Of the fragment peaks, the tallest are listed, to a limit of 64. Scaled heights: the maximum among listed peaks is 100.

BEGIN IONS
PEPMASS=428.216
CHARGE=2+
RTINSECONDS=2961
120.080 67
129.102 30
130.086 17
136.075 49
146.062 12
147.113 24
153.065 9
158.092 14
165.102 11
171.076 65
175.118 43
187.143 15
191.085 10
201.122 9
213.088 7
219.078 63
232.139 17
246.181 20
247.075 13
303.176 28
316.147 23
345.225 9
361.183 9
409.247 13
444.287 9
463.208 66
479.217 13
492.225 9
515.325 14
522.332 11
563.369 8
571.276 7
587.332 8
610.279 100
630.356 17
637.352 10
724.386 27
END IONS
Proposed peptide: MSDIYVK
P(correct): 99%
Formula: C38H62N8O12S | Calculated monoisotopic mass: 854.4208 Da | Share of listed intensity explained: 33% | Bond coverage: 6 of 6 | Stretches of unproven order: none
Assignments: y1-H2O = 129.102, y1-NH3 = 130.086, Y immonium = 136.075, y1 = 147.113, a2 = 191.085, b2 = 219.078, y2 = 246.181, y3 = 409.247, int SDIY = 479.217, y4 = 522.332, y5 = 637.352, y6 = 724.386

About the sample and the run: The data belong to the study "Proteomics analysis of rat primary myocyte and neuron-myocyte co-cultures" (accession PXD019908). The sample material stems from Rattus norvegicus. Digestion was done with trypsin. Which instrument? Q Exactive.